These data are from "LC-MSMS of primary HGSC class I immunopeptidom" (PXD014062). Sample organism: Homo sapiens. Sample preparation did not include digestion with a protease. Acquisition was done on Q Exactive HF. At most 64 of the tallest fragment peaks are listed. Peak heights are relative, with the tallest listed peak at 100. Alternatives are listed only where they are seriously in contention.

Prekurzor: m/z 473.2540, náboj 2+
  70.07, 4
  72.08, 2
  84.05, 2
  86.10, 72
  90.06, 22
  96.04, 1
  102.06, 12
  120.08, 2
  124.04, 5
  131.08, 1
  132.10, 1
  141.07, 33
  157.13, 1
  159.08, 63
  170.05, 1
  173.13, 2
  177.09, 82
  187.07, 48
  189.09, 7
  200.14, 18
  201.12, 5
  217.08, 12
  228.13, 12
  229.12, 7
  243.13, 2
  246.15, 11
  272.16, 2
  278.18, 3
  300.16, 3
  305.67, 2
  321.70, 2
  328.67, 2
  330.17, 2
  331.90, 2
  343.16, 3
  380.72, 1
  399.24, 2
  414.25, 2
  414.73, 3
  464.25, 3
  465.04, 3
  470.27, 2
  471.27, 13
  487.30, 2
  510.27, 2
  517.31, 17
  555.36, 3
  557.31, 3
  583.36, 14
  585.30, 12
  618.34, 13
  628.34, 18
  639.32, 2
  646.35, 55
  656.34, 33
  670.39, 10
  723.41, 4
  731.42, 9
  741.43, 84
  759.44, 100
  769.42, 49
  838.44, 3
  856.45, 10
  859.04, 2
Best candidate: GELERALSA (firm)
Elemental formula: C39H68N12O15
Calculated monoisotopic mass: 944.4927 Da
Intensity explained: 77%
Bond coverage: 7 of 8
Measured neutral mass: 944.493 Da
Order taken from the database: G1-E2
Fragment annotation:
* 90.06 = y1+
* 177.09 = y2+
* 517.31 = y5+
* 646.35 = y6+
* 759.44 = y7+
* 187.07 = b2+
* 300.16 = b3+
* 585.30 = b5+
* 656.34 = b6+
* 328.67 = b6++
* 769.42 = b7+
* 856.45 = b8+
* 628.34 = y6-H2O+
* 741.43 = y7-H2O+
* 639.32 = b6-NH3+
* 838.44 = b8-H2O+
* 159.08 = a2+
* 272.16 = a3+
* 557.31 = a5+
* 464.25 = precursor-H2O++
* 173.13 = int LS-CO
* 201.12 = int LS
* 243.13 = int EL
* 399.24 = int LER
* 470.27 = int LERA
* 84.05 = imm. E-H2O
* 86.10 = imm. L/I
* 102.06 = imm. E